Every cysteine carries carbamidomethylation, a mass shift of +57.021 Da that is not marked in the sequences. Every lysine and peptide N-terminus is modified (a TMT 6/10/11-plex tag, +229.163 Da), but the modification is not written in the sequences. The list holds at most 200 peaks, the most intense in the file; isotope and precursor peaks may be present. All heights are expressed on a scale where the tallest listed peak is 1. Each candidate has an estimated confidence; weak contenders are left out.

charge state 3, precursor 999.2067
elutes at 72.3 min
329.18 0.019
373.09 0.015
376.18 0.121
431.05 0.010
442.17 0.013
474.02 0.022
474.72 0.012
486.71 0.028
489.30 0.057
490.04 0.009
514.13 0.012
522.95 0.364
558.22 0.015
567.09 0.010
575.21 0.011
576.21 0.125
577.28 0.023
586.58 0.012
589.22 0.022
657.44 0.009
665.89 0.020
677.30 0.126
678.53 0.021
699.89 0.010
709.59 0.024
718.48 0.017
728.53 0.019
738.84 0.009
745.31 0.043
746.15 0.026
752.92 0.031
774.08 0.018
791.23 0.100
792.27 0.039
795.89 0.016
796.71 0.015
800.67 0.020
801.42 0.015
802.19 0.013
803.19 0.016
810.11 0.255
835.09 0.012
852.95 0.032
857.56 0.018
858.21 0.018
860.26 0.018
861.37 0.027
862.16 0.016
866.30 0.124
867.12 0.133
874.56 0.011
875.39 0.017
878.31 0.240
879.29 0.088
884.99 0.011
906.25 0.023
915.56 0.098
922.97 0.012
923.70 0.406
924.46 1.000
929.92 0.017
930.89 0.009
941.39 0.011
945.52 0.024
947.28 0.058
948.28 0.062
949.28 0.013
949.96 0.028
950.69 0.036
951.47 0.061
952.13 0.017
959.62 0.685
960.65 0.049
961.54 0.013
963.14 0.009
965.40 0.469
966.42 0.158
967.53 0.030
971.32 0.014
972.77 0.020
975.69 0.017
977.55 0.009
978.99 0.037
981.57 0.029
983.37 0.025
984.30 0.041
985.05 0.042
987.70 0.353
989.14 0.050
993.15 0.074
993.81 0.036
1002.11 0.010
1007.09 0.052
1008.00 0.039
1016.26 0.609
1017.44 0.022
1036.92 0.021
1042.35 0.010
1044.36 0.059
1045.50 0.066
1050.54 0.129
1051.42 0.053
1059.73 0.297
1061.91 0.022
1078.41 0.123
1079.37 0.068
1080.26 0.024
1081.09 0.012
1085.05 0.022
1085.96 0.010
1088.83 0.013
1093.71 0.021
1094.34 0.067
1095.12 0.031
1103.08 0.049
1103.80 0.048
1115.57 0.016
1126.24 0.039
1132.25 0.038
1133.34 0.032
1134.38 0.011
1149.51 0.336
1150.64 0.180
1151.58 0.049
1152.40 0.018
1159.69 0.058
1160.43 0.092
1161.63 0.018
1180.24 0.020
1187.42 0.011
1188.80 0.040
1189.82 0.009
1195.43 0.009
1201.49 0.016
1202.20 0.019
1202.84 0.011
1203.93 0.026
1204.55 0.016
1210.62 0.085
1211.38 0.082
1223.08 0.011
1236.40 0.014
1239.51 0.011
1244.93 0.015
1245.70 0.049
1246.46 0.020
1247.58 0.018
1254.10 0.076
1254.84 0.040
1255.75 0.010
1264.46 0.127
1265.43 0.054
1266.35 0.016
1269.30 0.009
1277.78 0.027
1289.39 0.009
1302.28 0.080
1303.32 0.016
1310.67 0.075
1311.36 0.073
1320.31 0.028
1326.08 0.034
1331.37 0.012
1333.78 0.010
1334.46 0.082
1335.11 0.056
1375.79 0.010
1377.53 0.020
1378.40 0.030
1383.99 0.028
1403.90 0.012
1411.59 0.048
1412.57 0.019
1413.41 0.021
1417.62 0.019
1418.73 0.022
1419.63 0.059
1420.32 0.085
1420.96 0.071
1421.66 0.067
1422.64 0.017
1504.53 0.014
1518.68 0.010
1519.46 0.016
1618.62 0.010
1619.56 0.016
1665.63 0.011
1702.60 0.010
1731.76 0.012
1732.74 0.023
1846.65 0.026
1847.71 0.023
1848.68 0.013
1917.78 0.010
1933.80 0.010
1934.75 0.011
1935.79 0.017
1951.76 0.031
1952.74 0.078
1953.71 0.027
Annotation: 376.18: y1, 489.30: y2, 522.95: b7++, 576.21: y3, 577.28: y3 M+1, 589.22: b3, 677.30: y4, 745.31: b4, 752.92: b12++, 791.23: y5, 792.27: y5 M+1, 810.11: b13++, 861.37: y6-NH3, 866.30: b14++, 878.31: y6, 879.29: y6 M+1, 924.46: b15++, 959.62: b16++, 965.40: y7, 966.42: y7 M+1, 1016.26: b17++, 1044.36: b7, 1050.54: b18-H2O++, 1059.73: b18++, 1078.41: y8, 1079.37: y8 M+1, 1103.08: b19++, 1149.51: y9, 1150.64: y9 M+1, 1160.43: b20++, 1203.93: y21++, 1210.62: b21++, 1254.10: b22++, 1264.46: y10, 1265.43: y10 M+1, 1310.67: b23++, 1334.46: y23++, 1951.76: y17
Top candidate: VLFRPSDATNSSNLDALSSNTSLK
P(correct): 0.99
Modifications: only the fixed ones | Error: -1.5 ppm | Intensity explained: 57% | Protein's organism: Mus musculus

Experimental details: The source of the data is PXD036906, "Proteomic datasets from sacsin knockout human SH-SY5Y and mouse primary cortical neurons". The biological source of the sample is Mus musculus. The digestion used trypsin. The method of fragmentation was CID. The fragment scans are low resolution (about ±0.5 m/z).